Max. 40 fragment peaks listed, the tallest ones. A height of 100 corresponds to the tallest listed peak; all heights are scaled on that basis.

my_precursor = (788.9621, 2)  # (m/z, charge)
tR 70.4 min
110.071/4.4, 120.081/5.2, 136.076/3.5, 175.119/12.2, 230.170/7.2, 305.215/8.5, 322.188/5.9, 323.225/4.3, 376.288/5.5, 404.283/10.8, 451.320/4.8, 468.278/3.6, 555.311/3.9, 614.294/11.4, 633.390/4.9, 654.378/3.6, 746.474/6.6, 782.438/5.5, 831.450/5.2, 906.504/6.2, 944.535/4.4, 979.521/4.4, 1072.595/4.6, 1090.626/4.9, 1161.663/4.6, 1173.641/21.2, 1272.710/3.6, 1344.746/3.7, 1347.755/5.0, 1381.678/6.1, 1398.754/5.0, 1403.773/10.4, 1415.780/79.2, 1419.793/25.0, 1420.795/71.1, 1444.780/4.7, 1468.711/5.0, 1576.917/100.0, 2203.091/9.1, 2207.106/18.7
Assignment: (tmtpro)-VTQLC(cam)LAAIQR
Est. probability: 0.99
Mods: a TMTpro tag on the N-terminus and carbamidomethylation on C5
Formula: C62[13C]7H122N18[15N]2O19S
Monoisotopic mass: 1575.9091 Da
Error: +0.3 ppm
Intensity explained: 39%
Measured neutral mass: 1575.910 Da
Residues whose order the peaks leave open: L6-A7, I9-Q10
What each peak is:
ion	m/z
y1	175.119
tag ion	305.215
a1	376.288
b1	404.283
b3	633.390
b4	746.474
y7	831.450
b5	906.504
y8	944.535
y9	1072.595
b7	1090.626
b8	1161.663
y10	1173.641
prec	1576.917

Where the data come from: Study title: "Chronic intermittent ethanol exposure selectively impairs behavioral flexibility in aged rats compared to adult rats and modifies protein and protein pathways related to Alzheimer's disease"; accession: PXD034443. The sample is from Rattus norvegicus. Sample details: material: hippocampus; time: young adult (8 weeks old at start); tmt mix: ethanol gavage and water gavage rats; fraction: 13. The protease used was trypsin. The instrument used was Q Exactive HF.